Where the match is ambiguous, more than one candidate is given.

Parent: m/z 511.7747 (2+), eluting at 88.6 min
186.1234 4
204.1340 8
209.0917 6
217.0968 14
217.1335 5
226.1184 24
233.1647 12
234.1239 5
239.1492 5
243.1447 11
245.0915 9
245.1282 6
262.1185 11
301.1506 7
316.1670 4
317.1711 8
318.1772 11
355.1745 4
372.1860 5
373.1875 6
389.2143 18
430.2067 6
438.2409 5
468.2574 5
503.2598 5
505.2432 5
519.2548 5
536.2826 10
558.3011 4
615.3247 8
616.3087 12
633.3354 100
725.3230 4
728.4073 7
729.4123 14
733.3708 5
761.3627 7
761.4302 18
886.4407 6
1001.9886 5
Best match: FNKPFANGK 0.99
Modifications: none; Explained intensity: 67%; Cleavages seen: 7 of 8; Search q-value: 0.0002; Protein's organism: Chlorobaculum tepidum; Termini: one end was not made by the enzyme
Fragment ions:
186.1234 4 y2-H2O
204.1340 8 y2
209.0917 6 unknown
217.0968 14 unknown
217.1335 5 int PF-CO
226.1184 24 unknown
233.1647 12 unknown
234.1239 5 a2
239.1492 5 unknown
243.1447 11 int NK
245.0915 9 b2-NH3
245.1282 6 int PF
262.1185 11 b2
301.1506 7 y3-NH3
316.1670 4 int PFA
317.1711 8 y6^2
318.1772 11 y3
355.1745 4 unknown
372.1860 5 y4-NH3
373.1875 6 b3-NH3
389.2143 18 y4
430.2067 6 b8-NH3^2
438.2409 5 y8^2
468.2574 5 unknown
503.2598 5 p-NH3^2
505.2432 5 unknown
519.2548 5 y5-NH3
536.2826 10 y5
558.3011 4 unknown
615.3247 8 unknown
616.3087 12 y6-NH3
633.3354 100 y6
725.3230 4 unknown
728.4073 7 unknown
729.4123 14 unknown
733.3708 5 unknown
761.3627 7 unknown
761.4302 18 y7
886.4407 6 unknown
1001.9886 5 unknown

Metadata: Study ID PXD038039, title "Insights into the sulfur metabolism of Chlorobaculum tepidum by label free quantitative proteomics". Organism(s): Chlorobaculum tepidum TLS. Sample conditions: material: whole cell lysate; time: 20 hours post incubation. Digestion: trypsin. Ion dissociation was performed by HCD.